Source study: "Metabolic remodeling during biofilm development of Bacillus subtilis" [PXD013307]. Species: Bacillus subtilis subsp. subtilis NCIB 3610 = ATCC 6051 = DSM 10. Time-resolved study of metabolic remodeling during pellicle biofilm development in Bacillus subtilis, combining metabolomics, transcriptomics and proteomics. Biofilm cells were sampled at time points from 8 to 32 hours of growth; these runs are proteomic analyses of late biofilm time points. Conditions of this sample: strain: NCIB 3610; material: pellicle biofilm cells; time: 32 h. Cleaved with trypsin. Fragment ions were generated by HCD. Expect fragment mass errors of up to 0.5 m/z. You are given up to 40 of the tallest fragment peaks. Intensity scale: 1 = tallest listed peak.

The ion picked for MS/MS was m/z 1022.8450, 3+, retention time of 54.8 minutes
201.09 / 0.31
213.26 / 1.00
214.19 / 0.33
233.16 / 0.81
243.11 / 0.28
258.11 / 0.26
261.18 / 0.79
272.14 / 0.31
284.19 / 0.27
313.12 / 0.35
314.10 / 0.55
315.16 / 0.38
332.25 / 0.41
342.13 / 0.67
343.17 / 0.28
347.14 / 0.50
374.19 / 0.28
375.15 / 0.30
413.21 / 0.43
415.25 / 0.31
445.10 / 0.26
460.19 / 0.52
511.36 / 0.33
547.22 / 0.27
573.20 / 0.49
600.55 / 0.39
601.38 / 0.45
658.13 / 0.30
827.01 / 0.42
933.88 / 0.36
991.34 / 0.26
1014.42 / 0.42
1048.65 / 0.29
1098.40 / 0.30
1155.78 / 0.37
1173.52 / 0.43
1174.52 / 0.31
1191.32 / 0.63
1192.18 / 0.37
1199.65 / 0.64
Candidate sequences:
* IFAQLIADVDDGSGSFEKPDSVVEATVEK (confidence 90%)
Chemical formula: C135H212N32O49; Calculated mass: 3065.5081 Da; Protein: Penicillin-binding protein 1A/1B (ponA, P39793); Organism: Bacillus subtilis; Observed mass: 3065.513 Da; Stretches of unproven order: I1-F2, G12-K18, P19-E24, A25-T26, V27-K29
Annotation: 233.16 (a2); 243.11 (b2-H2O); 258.11 (y2-H2O); 261.18 (b2); 314.10 (b3-H2O); 332.25 (b3); 375.15 (y3); 460.19 (b4); 547.22 (y5); 573.20 (b5); 658.13 (y6-H2O or a6); 933.88 (y18 2+); 991.34 (y19 2+); 1048.65 (y20 2+); 1098.40 (y21 2+); 1155.78 (y22 2+); 1173.52 (y11); 1174.52 (y11 isotope); 1191.32 (y23 2+)